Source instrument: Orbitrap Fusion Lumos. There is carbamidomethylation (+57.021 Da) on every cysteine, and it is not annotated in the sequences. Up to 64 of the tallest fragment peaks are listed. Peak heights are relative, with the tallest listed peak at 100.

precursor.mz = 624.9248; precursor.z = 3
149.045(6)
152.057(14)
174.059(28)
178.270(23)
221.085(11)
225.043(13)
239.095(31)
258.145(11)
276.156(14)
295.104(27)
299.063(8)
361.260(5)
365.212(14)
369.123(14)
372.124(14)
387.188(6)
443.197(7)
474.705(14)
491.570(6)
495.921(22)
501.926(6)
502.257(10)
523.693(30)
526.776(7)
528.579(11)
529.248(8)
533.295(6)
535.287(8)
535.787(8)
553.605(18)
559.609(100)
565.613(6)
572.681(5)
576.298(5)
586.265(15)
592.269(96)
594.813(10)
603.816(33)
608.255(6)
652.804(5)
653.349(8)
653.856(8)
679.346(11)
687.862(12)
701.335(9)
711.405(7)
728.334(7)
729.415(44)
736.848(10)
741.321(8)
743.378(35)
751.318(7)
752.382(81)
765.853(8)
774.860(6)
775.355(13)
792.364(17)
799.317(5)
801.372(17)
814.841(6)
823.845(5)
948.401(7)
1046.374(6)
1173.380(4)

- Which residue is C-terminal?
  K = lysine.

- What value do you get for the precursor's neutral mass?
  It comes to 1871.753 Da, via (m/z − 1.00728) × 3.

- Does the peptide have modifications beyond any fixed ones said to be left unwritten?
  Yes. What should be reported: acetylation on the N-terminus, phosphorylation on S3 and phosphorylation on S6.

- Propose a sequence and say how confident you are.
  1) (+42.01)-MES(+79.97)VHS(+79.97)RDPVKEEK (99%)

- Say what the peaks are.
  b1 at 174.06, y2-H2O at 258.15, y2 at 276.16, y6(2+) at 365.21, b3-H3PO4 at 372.12, y3-H2O at 387.19, b8-H3PO4(2+) at 523.69, y4 at 533.30, y9-H3PO4(2+) at 535.29, y9-H3PO4(2+) iso1 at 535.79, b8(2+) at 572.68, parent-H3PO4(3+) at 592.27, y10-H3PO4(2+) at 603.82, b5-H3PO4 at 608.26, y10(2+) at 652.80, y11-H3PO4(2+) at 653.35, y11-H3PO4(2+) iso1 at 653.86, y6-H2O at 711.41, y6 at 729.42, y12-H3PO4(2+) at 736.85, b12(2+) at 799.32, y13-H3PO4(2+) at 801.37, b13-H3PO4(2+) at 814.84, b8-H3PO4 at 1046.37

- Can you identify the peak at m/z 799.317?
  The ion b12(2+) gives the peak at m/z 799.317; it corresponds to the first 12 residues (MESVHSRDPVKE), charge 2+.

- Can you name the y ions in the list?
  y2, y4, y6 and y10.

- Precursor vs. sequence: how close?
  Calculation gives m/z 624.9248, hence an error of 0.0 ppm.

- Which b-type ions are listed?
  b1, b8 and b12.